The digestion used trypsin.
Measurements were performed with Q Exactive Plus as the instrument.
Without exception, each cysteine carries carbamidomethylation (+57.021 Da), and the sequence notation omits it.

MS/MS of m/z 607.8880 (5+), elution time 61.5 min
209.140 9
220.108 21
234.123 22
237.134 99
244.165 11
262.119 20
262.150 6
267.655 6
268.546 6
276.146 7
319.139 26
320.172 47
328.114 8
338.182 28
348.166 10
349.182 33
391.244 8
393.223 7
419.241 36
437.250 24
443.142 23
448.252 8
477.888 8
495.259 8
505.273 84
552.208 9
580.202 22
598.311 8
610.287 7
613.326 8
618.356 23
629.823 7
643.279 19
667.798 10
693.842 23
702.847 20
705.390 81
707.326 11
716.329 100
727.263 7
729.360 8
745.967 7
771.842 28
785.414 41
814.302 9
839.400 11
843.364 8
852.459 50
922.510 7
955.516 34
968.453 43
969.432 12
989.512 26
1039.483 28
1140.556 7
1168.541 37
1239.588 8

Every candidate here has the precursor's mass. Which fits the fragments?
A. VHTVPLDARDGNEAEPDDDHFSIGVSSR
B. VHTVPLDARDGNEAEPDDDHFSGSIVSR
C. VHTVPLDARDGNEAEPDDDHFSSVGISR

Which one? A, VHTVPLDARDGNEAEPDDDHFSIGVSSR.

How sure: 99%
Fragment assignments: 262.15 y2+ | 349.18 y3+ | 448.25 y4+ | 505.27 y5+ | 618.36 y6+ | 705.39 y7+ | 852.46 y8+ | 989.51 y9+ | 495.26 y9++ | 610.29 y11++ | 667.80 y12++ | 716.33 y13++ | 477.89 y13+++ | 237.13 b2+ | 338.18 b3+ | 437.25 b4+ | 267.66 b5++ | 702.85 b13++ | 707.33 y13-H2O++ | 771.84 y14-H2O++ | 320.17 b3-H2O+ | 419.24 b4-H2O+ | 693.84 b13-H2O++ | 729.36 b14-H2O++ | 209.14 a2+ | 328.11 PDD internal | 443.14 PDDD internal | 580.20 PDDDH internal | 727.26 PDDDHF internal